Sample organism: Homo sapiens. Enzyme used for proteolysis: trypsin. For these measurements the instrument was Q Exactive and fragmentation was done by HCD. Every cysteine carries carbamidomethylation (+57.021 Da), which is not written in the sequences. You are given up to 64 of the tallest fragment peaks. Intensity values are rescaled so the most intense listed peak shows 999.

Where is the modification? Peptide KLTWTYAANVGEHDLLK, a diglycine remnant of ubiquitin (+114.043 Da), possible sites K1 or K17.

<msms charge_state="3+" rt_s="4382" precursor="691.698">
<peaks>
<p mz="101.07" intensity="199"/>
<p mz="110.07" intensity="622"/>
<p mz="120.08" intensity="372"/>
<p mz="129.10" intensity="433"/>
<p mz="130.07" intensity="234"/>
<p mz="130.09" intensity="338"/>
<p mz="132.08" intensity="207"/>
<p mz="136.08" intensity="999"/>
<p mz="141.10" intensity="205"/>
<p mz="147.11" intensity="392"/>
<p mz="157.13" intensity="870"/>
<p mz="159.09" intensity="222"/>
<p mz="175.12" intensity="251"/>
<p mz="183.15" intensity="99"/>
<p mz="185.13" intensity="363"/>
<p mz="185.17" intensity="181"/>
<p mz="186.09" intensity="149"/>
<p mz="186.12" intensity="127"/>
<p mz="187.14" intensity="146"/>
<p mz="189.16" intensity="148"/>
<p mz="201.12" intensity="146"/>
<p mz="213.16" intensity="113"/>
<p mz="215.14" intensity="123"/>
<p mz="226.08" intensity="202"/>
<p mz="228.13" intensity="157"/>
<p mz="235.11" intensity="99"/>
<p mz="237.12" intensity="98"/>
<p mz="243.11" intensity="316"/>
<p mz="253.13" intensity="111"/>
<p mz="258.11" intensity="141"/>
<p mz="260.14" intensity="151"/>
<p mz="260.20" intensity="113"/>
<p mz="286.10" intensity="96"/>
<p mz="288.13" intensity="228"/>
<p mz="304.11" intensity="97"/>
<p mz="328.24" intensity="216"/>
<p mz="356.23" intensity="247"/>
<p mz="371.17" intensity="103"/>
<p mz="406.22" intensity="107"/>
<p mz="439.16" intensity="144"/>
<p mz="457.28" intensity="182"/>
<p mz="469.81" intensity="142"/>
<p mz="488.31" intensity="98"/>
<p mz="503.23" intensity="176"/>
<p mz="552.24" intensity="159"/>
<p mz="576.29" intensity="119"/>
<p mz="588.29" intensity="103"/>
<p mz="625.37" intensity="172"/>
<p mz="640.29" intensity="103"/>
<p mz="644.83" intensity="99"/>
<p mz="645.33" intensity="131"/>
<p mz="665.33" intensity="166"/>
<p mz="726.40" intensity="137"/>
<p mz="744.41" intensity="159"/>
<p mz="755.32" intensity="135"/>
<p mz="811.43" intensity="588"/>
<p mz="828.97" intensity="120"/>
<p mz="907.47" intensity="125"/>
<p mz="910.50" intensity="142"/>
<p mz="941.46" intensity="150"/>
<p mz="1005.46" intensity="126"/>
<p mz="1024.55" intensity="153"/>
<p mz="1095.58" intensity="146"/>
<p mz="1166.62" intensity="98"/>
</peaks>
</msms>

Placement on K1 fits y1 at 147.11, b2 at 356.23 and y7 at 811.43; placement on K17 does not. The site is K1, and the peptide is written K(+114.04)LTWTYAANVGEHDLLK.

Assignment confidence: confident
What each peak is: 147.11 = y1; 260.20 = y2; 187.14 = y3 2+; 488.31 = y4; 625.37 = y5; 811.43 = y7; 406.22 = y7 2+; 910.50 = y8; 1024.55 = y9; 1095.58 = y10; 1166.62 = y11; 356.23 = b2; 457.28 = b3; 744.41 = b5; 907.47 = b6; 129.10 = y1-H2O; 130.09 = y1-NH3; 726.40 = b5-H2O; 328.24 = a2; 186.09 = AN internal; 215.14 = LT internal; 235.11 = YA internal; 260.14 = TW-CO internal; 288.13 = TW internal; 439.16 = GEHD internal; 552.24 = TWTY internal; 110.07 = immonium H; 136.08 = immonium Y; 159.09 = immonium W